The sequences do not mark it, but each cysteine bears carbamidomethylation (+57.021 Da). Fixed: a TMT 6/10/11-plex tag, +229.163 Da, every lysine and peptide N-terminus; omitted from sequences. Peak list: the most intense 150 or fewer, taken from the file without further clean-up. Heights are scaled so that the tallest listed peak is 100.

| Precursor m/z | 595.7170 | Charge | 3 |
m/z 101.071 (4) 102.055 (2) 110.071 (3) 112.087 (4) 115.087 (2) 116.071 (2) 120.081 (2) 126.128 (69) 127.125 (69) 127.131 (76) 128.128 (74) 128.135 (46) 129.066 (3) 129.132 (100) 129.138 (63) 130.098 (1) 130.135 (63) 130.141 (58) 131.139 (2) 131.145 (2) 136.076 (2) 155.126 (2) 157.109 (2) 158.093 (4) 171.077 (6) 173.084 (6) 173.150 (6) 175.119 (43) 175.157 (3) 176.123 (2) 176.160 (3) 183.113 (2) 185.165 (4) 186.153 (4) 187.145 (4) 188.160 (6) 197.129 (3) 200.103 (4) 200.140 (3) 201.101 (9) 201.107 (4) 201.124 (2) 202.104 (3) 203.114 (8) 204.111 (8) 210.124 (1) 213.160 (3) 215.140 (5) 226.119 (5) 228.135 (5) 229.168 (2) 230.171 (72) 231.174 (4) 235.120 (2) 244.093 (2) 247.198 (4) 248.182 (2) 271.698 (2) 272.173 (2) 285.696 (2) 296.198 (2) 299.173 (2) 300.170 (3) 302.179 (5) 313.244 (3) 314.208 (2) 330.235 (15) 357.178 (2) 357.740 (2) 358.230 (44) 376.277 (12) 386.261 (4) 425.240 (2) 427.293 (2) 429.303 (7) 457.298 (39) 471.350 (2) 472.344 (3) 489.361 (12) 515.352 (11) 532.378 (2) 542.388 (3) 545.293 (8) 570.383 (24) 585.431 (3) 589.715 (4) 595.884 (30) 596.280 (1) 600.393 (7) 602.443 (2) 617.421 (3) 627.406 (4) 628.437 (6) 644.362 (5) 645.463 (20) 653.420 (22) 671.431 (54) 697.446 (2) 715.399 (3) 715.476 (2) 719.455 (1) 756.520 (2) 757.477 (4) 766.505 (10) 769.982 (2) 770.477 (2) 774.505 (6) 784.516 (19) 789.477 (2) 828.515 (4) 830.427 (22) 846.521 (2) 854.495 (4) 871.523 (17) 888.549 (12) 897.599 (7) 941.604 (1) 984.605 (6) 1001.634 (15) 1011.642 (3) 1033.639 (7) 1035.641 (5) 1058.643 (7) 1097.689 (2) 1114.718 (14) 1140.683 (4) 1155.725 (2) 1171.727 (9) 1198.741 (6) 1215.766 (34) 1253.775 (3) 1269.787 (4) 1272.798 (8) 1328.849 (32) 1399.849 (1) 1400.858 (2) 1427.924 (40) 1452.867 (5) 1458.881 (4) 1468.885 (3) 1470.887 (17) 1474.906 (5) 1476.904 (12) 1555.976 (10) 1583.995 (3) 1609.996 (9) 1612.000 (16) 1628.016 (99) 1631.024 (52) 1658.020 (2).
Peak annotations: immonium Q = 101.071, immonium E = 102.055, immonium R-NH3 = 112.087, reporter = 126.128, reporter = 127.125, reporter = 127.131, reporter = 128.128, reporter = 128.135, reporter = 129.132, reporter = 129.138, reporter = 130.135, reporter = 130.141, reporter = 131.139, reporter = 131.145, y1-H2O = 157.109, y1-NH3 = 158.093, y1 = 175.119, y1 isotope = 176.123, internal VI-CO = 185.165, internal IT-CO = 187.145, internal IT-H2O = 197.129, internal LN-CO = 200.140, internal VI = 213.160, internal IT = 215.140, internal LN = 228.135, whole tag = 230.171, whole tag isotope = 231.174, internal NE = 244.093, internal VIT-H2O = 296.198, internal VIT = 314.208, a1 = 330.235, internal LNE = 357.178, b1 = 358.230, internal VITL = 427.293, a2 = 429.303, b2 = 457.298, internal LK = 471.350, y2-NH3 = 515.352, y2 = 532.378, a3 = 542.388, b3 = 570.383, parent-H2O^3+ = 589.715, internal ELK = 600.393, y3-NH3 = 628.437, y3 = 645.463, b4-H2O = 653.420, b4 = 671.431, a5 = 756.520, y4-NH3 = 757.477, b5-H2O = 766.505, y4 = 774.505, b5 = 784.516, y5-NH3 = 871.523, y5 = 888.549, b6 = 897.599, y6-NH3 = 984.605, y6 = 1001.634, b7 = 1011.642, y7-NH3 = 1097.689, y7 = 1114.718, b8 = 1140.683, y8-NH3 = 1198.741, y8 = 1215.766, b9 = 1253.775, y9 = 1328.849, y10 = 1427.924
Rank 1: QVITLLNELKR
Confidence: 0.99
Other contenders: none
Calculated mass: 1784.1289 Da | Mass error: +0.1 ppm | Matched intensity: 70% | Bond coverage: 10 of 10 | From protein: 3-ketoacyl-CoA thiolase, peroxisomal (ACAA1, P09110) | Location: 386-396 | Taxon: Homo sapiens | Order taken from the database: none

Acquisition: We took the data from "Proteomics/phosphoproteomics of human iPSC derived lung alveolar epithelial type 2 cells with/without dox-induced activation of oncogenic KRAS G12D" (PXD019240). Organism: Homo sapiens. Sample details: strain: iPSC line with NKX2-1 GFP and SFTPC tdTomato reporters; material: iPSC-derived alveolar epithelial type 2 cells; genotype: doxycycline-inducible KRAS G12D in AAVS1; extract: whole proteome; tmt mix: doxycycline vs vehicle. Digestion enzyme: trypsin. The data come from Q Exactive HF-X. Peaks come from MaxQuant's processed lists, in which most multiply charged fragments are given as 1+.